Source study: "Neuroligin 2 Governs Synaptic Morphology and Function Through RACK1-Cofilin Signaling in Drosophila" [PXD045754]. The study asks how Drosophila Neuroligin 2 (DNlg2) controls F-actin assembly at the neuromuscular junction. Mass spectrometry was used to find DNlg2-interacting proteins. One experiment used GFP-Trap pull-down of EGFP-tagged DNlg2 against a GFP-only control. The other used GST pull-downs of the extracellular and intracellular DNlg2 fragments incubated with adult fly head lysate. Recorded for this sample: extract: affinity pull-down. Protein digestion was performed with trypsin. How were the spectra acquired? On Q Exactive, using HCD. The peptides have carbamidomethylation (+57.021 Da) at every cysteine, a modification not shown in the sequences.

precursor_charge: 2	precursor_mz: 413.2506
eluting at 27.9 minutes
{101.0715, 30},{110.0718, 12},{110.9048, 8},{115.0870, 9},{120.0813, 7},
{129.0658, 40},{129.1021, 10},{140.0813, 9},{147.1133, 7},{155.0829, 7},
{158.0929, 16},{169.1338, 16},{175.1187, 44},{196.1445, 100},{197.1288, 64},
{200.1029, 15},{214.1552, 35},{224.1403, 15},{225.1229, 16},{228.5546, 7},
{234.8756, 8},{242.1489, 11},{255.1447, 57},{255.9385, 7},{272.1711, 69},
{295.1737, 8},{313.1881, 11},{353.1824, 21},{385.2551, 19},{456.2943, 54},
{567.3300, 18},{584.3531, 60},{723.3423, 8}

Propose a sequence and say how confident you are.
{"QIQAIPR": "high, 98%"}

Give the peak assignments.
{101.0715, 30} a1+,{110.0718, 12} ?,{110.9048, 8} ?,{115.0870, 9} ?,{120.0813, 7} ?,
{129.0658, 40} ?,{129.1021, 10} ?,{140.0813, 9} ?,{147.1133, 7} ?,{155.0829, 7} ?,
{158.0929, 16} y1-NH3+,{169.1338, 16} ?,{175.1187, 44} y1+,{196.1445, 100} ?,{197.1288, 64} ?,
{200.1029, 15} int. QA,{214.1552, 35} a2+,{224.1403, 15} b2-H2O+,{225.1229, 16} b2-NH3+,{228.5546, 7} ?,
{234.8756, 8} ?,{242.1489, 11} b2+,{255.1447, 57} y2-NH3+,{255.9385, 7} ?,{272.1711, 69} y2+,
{295.1737, 8} ?,{313.1881, 11} int. IQA,{353.1824, 21} b3-NH3+,{385.2551, 19} y3+,{456.2943, 54} y4+,
{567.3300, 18} y5-NH3+,{584.3531, 60} y5+,{723.3423, 8} ?